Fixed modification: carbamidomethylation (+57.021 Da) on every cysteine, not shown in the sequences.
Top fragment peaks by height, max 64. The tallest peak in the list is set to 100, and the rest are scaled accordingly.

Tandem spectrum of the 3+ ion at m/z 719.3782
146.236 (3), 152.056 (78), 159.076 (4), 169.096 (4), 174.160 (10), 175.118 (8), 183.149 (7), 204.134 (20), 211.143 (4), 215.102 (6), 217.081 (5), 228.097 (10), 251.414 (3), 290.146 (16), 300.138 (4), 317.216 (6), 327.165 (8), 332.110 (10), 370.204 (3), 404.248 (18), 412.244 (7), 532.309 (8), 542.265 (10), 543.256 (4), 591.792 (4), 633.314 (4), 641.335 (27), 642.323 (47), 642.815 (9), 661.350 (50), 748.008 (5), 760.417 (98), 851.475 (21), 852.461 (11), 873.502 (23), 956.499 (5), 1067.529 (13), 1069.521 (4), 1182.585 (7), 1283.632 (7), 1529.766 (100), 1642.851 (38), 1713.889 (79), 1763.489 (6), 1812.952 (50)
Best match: VDGNRVPITDN[Deamidated]TIVEQSLGK
Reliability: 85%
Precursor mass error: +0.3 ppm | Explained intensity: 46% | Bonds covered: 13 of 19 | Source protein: Large ribosomal subunit protein uL30 (rpl-7, O01802) | Position in protein: 158-177 | Neutral mass: 2155.113 Da | Order not fixed by the main ion series: V1-D2, G3-R5, P7-I8, T9-D10, G19-K20
Assignments: 183.149 (int. PI-CO) | 204.134 (y2) | 211.143 (int. PI) | 215.102 (b2) | 217.081 (int. TD) | 317.216 (y3) | 332.110 (int. TDN[Deamidated]) | 404.248 (y4) | 532.309 (y5) | 542.265 (b5) | 591.792 (b11++) | 633.314 (b12-H2O++) | 641.335 (b6) | 642.323 (b12++) | 661.350 (y6) | 760.417 (y7) | 851.475 (b8) | 873.502 (y8) | 1067.529 (b10) | 1182.585 (b11) | 1283.632 (b12)

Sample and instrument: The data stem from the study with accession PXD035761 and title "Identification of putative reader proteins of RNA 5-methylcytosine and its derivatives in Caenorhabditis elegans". The material is from Caenorhabditis elegans. Sample conditions: material: whole worm lysate, RNA bait pulldown; time: gravid adult; medium: NGM plates with E. coli HB101. Cleaved with trypsin. Which instrument? Q Exactive. The peak lists were processed by MaxQuant, which moves fragments of known charge to their 1+ m/z.